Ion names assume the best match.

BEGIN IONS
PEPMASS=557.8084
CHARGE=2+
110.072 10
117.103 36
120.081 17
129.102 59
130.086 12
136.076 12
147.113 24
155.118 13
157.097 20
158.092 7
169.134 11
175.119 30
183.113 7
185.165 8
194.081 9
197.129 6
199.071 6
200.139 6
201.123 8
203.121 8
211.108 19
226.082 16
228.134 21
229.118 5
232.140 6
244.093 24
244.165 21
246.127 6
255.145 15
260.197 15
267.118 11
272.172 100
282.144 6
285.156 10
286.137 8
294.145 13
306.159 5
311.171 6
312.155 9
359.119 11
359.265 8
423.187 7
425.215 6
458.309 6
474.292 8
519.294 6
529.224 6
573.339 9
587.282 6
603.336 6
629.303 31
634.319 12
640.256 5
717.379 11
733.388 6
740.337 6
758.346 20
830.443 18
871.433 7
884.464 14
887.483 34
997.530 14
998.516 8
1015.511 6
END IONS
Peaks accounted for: 129.102 -> y1-H2O, 130.086 -> y1-NH3, 147.113 -> y1, 200.139 -> a2, 211.108 -> b2-NH3, 228.134 -> b2, 260.197 -> y2, 285.156 -> b3, 359.119 -> internal NED, 359.265 -> y3, 474.292 -> y4, 603.336 -> y5, 717.379 -> y6, 887.483 -> y8, 997.530 -> y9-H2O, 998.516 -> y9-NH3
Possible peptides:
1. VQGLNEDVLK (99%)
Chemical formula: C48H83N13O17
Precursor mass error: -0.7 ppm
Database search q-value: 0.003
Precursor neutral mass: 1113.602 Da
Stretches of unproven order: V1-Q2

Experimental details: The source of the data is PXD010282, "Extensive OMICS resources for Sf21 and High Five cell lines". The study's record names Spodoptera frugiperda and Trichoplusia ni. Sample conditions: strain: Sf21; material: cells; extract: tryptic peptides, high pH reversed-phase prefractionated; method: MaxQuant Andromeda peak list, HCD FTMS. The proteins had been digested by trypsin. Processing: isotope clusters collapsed and converted to charge 1; other peaks left as measured.